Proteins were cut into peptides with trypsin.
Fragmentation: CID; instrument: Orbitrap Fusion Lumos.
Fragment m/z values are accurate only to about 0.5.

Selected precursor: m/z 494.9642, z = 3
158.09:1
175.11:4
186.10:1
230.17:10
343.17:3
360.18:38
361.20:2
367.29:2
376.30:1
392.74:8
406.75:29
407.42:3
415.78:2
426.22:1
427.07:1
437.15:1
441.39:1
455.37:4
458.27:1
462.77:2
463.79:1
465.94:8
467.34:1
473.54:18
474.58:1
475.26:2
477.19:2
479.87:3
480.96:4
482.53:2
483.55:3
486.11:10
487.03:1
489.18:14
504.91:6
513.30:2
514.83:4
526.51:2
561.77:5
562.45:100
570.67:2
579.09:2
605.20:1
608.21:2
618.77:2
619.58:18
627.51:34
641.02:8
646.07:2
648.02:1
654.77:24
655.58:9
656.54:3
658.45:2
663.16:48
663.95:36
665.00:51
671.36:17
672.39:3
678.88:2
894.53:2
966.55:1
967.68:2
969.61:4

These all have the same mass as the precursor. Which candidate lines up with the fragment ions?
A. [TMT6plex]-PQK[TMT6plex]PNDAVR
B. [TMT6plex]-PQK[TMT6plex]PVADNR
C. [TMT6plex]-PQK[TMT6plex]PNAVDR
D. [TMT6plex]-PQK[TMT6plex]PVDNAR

D.

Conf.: 0.99
Fragment ions:
175.11 → y1
343.17 → y3-NH3
360.18 → y3
361.20 → y3 isotope
406.75 → b3 2+
489.18 → precursor-H2O 3+
504.91 → b5 2+
514.83 → y7 2+
562.45 → b6 2+
619.58 → b7 2+
654.77 → b8 2+
671.36 → y6
672.39 → y6 isotope